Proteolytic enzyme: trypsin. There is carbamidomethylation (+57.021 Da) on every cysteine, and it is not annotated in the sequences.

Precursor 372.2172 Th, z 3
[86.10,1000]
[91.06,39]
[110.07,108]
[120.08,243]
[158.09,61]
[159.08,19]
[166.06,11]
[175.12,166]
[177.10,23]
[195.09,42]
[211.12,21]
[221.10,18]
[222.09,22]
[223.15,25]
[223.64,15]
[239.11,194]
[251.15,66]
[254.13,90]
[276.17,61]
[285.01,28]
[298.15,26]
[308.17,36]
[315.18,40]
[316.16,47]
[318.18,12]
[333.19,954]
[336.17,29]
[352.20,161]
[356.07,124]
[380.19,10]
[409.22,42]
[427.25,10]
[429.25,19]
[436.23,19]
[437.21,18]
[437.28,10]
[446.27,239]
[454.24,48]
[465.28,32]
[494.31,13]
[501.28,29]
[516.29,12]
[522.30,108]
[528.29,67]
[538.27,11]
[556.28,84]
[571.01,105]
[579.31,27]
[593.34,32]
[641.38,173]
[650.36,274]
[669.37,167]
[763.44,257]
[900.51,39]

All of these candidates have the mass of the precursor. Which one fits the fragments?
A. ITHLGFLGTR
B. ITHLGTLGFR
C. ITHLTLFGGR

(A)

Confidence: near certain, 99%
Assigned peaks:
175.12 y1+
276.17 y2+
333.19 y3+
446.27 y4+
223.64 y4++
593.34 y5+
650.36 y6+
763.44 y7+
900.51 y8+
501.28 y9++
352.20 b3+
465.28 b4+
522.30 b5+
669.37 b6+
158.09 y1-NH3+
315.18 y3-H2O+
316.16 y3-NH3+
429.25 y4-NH3+
494.31 a5+
641.38 a6+
159.08 int GT
211.12 int TH-CO
221.10 int TH-H2O
223.15 int HL-CO
239.11 int TH
251.15 int HL
308.17 int HLG
318.18 int LGF
409.22 int THLG
86.10 Imm-L/I
110.07 Imm-H
120.08 Imm-F